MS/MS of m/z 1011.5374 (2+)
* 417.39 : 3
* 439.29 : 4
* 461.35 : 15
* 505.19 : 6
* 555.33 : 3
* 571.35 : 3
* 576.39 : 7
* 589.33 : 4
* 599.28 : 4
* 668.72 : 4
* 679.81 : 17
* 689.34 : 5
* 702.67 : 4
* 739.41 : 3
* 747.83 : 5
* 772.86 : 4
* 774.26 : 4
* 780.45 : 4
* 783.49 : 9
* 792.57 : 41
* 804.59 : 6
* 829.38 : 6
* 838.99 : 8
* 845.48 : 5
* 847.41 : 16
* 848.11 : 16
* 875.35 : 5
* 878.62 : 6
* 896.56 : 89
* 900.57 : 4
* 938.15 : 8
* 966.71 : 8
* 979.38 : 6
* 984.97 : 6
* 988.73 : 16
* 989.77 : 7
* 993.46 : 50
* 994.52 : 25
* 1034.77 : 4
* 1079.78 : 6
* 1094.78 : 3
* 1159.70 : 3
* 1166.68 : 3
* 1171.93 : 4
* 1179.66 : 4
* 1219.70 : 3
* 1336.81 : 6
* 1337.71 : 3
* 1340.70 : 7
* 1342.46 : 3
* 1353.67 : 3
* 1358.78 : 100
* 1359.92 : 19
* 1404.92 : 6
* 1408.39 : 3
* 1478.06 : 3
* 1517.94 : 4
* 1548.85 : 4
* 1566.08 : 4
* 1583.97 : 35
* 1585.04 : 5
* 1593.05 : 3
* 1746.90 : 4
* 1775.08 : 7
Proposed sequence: FYQPKPGTDLAWLSAVTK (0.99)
Calculated monoisotopic mass: 2021.0622 Da; Mass error: -1.0 ppm; Matched intensity: 42%; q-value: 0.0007; Protein match: Putative formate dehydrogenase SAV2309 (SAV2309, Q931G2); Position in protein: 466-483; Neutral mass: 2021.060 Da
Annotated peaks: 439.29 is b3; 679.81 is y13^2+; 783.49 is y15-H2O^2+; 792.57 is y15^2+; 804.59 is y7; 938.15 is y17^2+; 988.73 is y9; 989.77 is y9 isotope; 1358.78 is y13; 1359.92 is y13 isotope; 1404.92 is b12; 1517.94 is b13; 1566.08 is y15-H2O; 1583.97 is y15; 1585.04 is y15 isotope; 1775.08 is b16

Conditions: Sample origin: Staphylococcus aureus subsp. aureus str. Newman. Sample conditions: strain: Newman; material: cells; medium: chemically defined medium without methionine; treatment: methionine addition after methionine deprivation; dose: 10 mM methionine. enzyme=trypsin. Fragment tolerance: 0.5 m/z.